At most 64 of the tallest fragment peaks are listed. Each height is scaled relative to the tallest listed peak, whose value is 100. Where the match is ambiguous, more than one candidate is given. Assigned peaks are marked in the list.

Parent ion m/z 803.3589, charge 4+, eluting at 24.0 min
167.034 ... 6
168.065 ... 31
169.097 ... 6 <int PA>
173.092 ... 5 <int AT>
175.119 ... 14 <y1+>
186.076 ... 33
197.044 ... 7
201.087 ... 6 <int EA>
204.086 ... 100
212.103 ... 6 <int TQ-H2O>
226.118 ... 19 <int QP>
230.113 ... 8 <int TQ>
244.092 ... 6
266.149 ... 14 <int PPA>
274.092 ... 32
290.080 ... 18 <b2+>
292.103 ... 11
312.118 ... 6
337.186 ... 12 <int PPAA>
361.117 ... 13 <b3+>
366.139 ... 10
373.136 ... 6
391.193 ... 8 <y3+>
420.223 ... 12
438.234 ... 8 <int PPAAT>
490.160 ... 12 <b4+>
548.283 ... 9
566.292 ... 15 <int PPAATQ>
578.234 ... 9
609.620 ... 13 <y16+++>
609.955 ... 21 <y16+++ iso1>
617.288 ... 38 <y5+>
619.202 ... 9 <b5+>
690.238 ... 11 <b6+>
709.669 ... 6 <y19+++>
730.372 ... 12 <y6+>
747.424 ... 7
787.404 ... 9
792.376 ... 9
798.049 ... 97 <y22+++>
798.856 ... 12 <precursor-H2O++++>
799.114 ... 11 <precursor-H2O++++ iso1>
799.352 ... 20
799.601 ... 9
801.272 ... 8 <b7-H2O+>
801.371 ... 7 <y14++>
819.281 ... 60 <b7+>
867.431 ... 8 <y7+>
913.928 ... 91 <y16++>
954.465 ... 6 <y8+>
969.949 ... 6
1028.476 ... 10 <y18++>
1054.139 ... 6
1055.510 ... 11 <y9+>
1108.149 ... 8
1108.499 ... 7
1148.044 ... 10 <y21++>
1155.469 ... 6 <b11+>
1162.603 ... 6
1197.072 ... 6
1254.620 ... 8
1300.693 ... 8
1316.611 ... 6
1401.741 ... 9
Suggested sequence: C[Carbamidomethyl]EAEEAEPPAATQPQTSETQTSHLPESER (very strong, 99%)
Mods: carbamidomethylation on C1
Molecular formula: C130H204N38O55S
Precursor error: +0.3 ppm
Share of listed intensity explained: 60%
Bonds covered: 18 of 28
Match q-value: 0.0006
Precursor neutral mass: 3209.406 Da

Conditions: The protease here was trypsin. Which fragmentation method? HCD.